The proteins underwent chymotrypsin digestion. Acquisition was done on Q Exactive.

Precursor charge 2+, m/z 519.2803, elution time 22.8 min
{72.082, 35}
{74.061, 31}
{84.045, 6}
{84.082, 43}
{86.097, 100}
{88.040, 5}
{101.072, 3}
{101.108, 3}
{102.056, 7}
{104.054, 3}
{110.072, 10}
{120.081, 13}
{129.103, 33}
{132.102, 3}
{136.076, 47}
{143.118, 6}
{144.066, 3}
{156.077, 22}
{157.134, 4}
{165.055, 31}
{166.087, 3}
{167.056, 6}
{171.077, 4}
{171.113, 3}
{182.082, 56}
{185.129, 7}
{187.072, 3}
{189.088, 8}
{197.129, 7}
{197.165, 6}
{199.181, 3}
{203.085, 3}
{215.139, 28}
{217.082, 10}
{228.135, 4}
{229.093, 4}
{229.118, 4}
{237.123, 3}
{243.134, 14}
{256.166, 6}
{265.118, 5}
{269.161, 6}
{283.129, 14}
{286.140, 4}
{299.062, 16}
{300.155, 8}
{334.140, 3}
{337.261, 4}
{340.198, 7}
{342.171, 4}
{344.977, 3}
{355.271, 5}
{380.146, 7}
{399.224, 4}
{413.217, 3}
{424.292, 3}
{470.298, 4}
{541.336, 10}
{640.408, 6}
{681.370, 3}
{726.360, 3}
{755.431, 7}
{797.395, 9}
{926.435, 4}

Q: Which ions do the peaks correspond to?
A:
y1 +Y: 182.082
y2 +T: 283.129
b3 +KLL: 355.271
b4 +D: 470.298
b5 +A: 541.336
b6 +V: 640.408
b7 +D: 755.431
y2-H2O: 265.118
y3-H2O: 380.146
b3-H2O: 337.261
a1: 101.108
int AV-CO: 143.118
int AV: 171.113
int DA: 187.072
int DT-CO: 189.088
int DT: 217.082
int LD: 229.118
int DAV: 286.140
int LDA: 300.155
int LDAV: 399.224
imm(V): 72.082
imm(T): 74.061
imm(K-NH3): 84.082
imm(L/I): 86.097
imm(D): 88.040
imm(Y): 136.076

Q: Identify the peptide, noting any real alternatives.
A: {"KLLDAVDTY": "near certain"}

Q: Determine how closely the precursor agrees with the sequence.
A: Computed m/z 519.2793, giving +1.9 ppm error.

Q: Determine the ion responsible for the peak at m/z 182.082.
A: m/z 182.082 is identified as y1, representing the last residue (Y), charge 1+.

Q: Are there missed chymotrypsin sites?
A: Yes, 2: after L2 and L3.